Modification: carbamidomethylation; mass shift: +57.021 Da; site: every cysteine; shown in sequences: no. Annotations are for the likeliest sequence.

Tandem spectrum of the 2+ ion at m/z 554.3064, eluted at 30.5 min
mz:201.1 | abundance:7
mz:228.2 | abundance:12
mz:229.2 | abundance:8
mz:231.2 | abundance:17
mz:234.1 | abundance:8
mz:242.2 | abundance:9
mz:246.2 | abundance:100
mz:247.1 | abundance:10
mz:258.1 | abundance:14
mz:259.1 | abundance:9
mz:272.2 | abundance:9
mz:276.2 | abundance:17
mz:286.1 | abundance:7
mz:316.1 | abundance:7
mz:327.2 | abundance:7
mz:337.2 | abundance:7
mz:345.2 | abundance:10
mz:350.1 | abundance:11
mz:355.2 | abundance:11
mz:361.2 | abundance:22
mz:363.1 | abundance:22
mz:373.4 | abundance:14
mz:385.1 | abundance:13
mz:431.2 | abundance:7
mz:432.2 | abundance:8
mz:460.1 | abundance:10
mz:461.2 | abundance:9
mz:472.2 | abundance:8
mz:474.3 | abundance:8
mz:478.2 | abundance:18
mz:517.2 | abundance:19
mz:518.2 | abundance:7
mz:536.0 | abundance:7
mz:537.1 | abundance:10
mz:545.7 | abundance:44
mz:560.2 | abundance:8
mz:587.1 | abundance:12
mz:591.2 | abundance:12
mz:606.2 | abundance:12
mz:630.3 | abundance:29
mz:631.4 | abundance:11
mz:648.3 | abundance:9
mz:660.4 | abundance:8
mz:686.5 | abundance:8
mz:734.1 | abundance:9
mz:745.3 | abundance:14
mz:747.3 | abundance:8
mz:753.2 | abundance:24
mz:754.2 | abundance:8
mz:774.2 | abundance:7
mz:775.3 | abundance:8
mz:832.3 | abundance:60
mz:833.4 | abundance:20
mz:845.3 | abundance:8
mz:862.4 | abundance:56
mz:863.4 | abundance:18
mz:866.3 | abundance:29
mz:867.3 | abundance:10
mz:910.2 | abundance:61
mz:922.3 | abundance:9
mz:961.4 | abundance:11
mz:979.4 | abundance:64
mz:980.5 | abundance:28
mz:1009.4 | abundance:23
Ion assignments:
* 246.2 = y2
* 361.2 = y3
* 517.2 = y5
* 745.3 = y7
* 373.4 = y7 2+
* 832.3 = y8
* 979.4 = y9
* 276.2 = b2
* 363.1 = b3
* 478.2 = b4
* 591.2 = b5
* 648.3 = b6
* 747.3 = b7
* 862.4 = b8
* 961.4 = b9
* 258.1 = b2-H2O
* 345.2 = b3-H2O
* 845.3 = b8-NH3
* 460.1 = b4-H2O or y4
* 630.3 = y6 or b6-H2O
* 518.2 = y5 M+1
* 833.4 = y8 M+1
* 863.4 = b8 M+1
* 980.5 = y9 M+1
Candidates:
#1 KFSDLGVDVK: secure, 99%
Modified residues: none
Chemical formula: C50H82N12O16
Theoretical neutral mass: 1106.5972 Da
Mass error: +1.0 ppm
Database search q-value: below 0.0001
Protein: Uncharacterized protein YqjE (yqjE, P54542)
Position in protein: 34-43
Species: Bacillus subtilis
Neutral mass: 1106.598 Da

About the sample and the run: Sampled organism(s): Bacillus subtilis subsp. subtilis NCIB 3610 = ATCC 6051 = DSM 10. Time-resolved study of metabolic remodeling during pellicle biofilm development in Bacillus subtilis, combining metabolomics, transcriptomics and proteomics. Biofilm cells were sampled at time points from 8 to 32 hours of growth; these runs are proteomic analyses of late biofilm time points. Sample conditions: strain: NCIB 3610; material: pellicle biofilm cells; time: 28 h. The digesting enzyme was trypsin. Fragmentation was carried out by HCD. Low-resolution MS/MS; allow 0.5 m/z on fragment masses.